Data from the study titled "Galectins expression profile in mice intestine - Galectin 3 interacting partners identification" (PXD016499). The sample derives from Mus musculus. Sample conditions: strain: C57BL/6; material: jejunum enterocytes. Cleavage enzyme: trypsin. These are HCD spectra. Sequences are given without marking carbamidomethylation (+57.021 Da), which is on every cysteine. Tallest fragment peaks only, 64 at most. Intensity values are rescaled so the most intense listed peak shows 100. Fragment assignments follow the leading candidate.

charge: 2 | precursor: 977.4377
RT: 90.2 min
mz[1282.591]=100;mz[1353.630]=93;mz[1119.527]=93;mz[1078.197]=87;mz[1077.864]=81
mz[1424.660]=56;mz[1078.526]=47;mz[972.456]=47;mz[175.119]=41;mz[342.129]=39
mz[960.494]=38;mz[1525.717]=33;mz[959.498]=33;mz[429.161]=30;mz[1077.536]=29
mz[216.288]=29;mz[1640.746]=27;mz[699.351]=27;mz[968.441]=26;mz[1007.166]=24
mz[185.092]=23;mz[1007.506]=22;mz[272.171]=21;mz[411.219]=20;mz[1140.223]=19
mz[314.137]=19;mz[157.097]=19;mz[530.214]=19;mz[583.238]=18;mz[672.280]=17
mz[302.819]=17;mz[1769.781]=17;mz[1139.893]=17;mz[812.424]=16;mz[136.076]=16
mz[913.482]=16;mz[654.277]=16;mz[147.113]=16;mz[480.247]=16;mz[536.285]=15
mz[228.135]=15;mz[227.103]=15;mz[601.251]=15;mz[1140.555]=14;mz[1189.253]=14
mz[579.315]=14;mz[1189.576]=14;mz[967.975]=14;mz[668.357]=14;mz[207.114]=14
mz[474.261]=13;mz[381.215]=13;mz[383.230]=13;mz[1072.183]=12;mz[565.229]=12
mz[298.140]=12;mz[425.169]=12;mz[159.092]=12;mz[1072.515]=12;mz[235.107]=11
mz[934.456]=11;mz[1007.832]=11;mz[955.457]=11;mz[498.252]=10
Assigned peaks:
m/z 175.119: y(1)+ +R
m/z 272.171: y(2)+ +P
m/z 536.285: y(4)+ +TY
m/z 699.351: y(5)+ +Y
m/z 812.424: y(6)+ +I
m/z 972.456: y(7)+ +C
m/z 1119.527: y(8)+ +F
m/z 1282.591: y(9)+ +Y
m/z 1353.630: y(10)+ +A
m/z 1424.660: y(11)+ +A
m/z 1525.717: y(12)+ +T
m/z 1640.746: y(13)+ +D
m/z 1769.781: y(14)+ +E
m/z 185.092: b(2)+ +SP
m/z 314.137: b(3)+ +E
m/z 429.161: b(4)+ +D
m/z 530.214: b(5)+ +T
m/z 601.251: b(6)+ +A
m/z 672.280: b(7)+ +A
m/z 583.238: b(6)-H2O+
m/z 654.277: b(7)-H2O+
m/z 157.097: a(2)+
m/z 968.441: p-H2O++
m/z 207.114: int. AY-CO
m/z 227.103: int. PE
m/z 235.107: int. AY
m/z 342.129: int. PED
m/z 136.076: imm(Y)
Best candidate: SPEDTAAYFCIYTYPR
Confidence: 99%
Mods: only the fixed ones
Formula: C89H124N20O28S
Theoretical neutral mass: 1952.8615 Da
Backbone bonds with an ion: 13 of 15
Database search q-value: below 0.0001
Protein match: Sphingosine kinase 2 (Sphk2, Q9JIA7)
Location: 72-87
Organism: Mus musculus
Measured neutral mass: 1952.861 Da
Residues the ladder does not order: S1-P2, T13-Y14